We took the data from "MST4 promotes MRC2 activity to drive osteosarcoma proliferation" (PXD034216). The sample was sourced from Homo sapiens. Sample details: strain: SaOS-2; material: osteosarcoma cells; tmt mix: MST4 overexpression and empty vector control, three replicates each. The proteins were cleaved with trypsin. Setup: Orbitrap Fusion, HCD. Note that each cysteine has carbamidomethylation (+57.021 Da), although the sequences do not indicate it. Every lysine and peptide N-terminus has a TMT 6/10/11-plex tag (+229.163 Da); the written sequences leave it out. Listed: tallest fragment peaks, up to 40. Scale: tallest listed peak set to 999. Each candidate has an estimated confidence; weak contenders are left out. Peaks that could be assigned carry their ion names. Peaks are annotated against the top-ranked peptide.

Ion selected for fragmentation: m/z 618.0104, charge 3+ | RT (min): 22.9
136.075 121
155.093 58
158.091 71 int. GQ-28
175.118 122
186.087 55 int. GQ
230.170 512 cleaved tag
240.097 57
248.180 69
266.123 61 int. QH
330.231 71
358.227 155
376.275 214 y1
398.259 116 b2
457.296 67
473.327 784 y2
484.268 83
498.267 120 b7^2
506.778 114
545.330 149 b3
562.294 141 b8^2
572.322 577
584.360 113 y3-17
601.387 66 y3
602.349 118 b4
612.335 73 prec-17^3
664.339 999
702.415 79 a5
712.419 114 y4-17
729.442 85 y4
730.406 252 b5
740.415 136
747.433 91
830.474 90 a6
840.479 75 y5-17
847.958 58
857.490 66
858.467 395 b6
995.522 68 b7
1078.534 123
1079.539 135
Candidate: PAFGQQHQQQPK
Certainty: 99%
Alternative assignments: nothing close
Mass error: -3.4 ppm
Bonds covered: 10 of 11
Organism: Homo sapiens
Measured neutral mass: 1851.009 Da
Residues whose order the peaks leave open: P1-A2